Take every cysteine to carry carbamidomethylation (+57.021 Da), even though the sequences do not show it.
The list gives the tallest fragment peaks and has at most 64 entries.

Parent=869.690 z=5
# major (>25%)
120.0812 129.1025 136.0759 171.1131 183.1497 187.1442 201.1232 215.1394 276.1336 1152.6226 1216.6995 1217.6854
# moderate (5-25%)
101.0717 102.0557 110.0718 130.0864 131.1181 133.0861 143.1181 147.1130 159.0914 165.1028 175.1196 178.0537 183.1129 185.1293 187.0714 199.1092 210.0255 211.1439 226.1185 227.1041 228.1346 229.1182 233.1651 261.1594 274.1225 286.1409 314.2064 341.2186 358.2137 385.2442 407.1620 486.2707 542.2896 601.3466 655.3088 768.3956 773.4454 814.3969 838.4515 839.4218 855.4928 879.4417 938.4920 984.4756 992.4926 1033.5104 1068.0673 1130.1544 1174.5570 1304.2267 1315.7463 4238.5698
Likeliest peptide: TIVAINKDPEAPIFQVADYGIVADLFKVVPEMTEILKKK with an M+1 precursor
Match confidence: tentative, 60%
Alternatives: something else [tentative, 40%]
Precursor neutral mass: 4343.414 Da (M+1 peak)
Identified fragments:
* 187.1442 = a2
* 120.0812 = imm(F)
* 129.1025 = y1-H2O
* 136.0759 = imm(Y)
* 215.1394 = b2
* 1216.6995 = y10
* 1152.6226 = b11
* 341.2186 = internal GIVA
* 385.2442 = b4
* 486.2707 = internal PIFQ
* 286.1409 = internal VAD
* 101.0717 = imm(Q)
* 855.4928 = b8
* 314.2064 = b3
* 130.0864 = y1-NH3
* 1315.7463 = y11
* 1304.2267 = y23++
* 147.1130 = y1
* 102.0557 = imm(E)
* 358.2137 = internal PIF

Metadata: Sample organism: Homo sapiens. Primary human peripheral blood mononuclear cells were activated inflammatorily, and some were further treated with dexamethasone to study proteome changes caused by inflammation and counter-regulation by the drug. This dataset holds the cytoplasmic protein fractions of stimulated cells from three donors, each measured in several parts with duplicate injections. Recorded for this sample: material: peripheral blood mononuclear cells; treatment: inflammatory stimulation; extract: cytoplasmic protein fraction; method: Q Exactive, shotgun LC-MS/MS. Proteolysis: trypsin. Fragment ions were generated by HCD.